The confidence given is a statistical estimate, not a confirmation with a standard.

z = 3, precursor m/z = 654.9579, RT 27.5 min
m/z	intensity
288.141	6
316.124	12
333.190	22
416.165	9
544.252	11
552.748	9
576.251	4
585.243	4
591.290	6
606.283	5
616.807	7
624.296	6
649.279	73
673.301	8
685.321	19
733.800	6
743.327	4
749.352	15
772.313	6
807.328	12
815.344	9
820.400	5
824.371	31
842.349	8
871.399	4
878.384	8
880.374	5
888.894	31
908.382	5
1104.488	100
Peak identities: {"y_2": 333.190, "y_6": 749.352, "y_7": 878.384, "y_9": 1104.488, "y_9 2+": 552.748, "y_11 2+": 685.321, "y_13 2+": 824.371, "y_14 2+": 888.894, "b_2": 316.124, "y_14-NH3 2+": 880.374, "b_6-NH3": 842.349, "b_13-NH3 2+": 807.328, "precursor-NH3 3+": 649.279, "internal YDHK": 544.252}
Putative IDs: {"WEYDHKPEEGTEEWK": "firm, 99%"}
Modifications: none
Chemical formula: C89H119N21O30
Monoisotopic mass: 1961.8432 Da
Mass error: +4.4 ppm
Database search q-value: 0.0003
Order not shown by the fragments: Y3-D4, H5-K6, P7-E8, G10-E13, W14-K15

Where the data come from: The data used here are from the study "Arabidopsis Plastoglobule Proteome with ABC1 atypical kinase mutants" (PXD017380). The specimen is from Arabidopsis thaliana. Sample conditions: strain: Col-0; time: 2.5 weeks growth; medium: soil, 16 hour photoperiod. Protease for the digest: trypsin. Mass spectrometer used: Q Exactive.